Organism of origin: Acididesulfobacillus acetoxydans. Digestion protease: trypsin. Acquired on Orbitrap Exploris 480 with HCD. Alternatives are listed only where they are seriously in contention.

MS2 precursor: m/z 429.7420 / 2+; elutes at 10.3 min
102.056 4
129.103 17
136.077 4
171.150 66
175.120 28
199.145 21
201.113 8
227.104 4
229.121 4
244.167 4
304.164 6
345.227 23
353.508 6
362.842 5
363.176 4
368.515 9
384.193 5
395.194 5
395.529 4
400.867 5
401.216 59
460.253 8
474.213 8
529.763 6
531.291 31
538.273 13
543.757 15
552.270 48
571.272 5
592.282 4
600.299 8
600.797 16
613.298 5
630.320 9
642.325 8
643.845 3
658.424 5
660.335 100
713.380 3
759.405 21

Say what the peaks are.
175.120 (y1 +R) | 345.227 (y3 +GL) | 460.253 (y4 +D) | 531.291 (y5 +A) | 660.335 (y6 +E) | 759.405 (y7 +V) | 199.145 (b2 +VV) | 571.272 (b6) | 642.325 (y6-H2O) | 171.150 (a2) | 229.121 (int VE) | 102.056 (imm(E))

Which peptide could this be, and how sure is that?
VVEADGLR (0.99)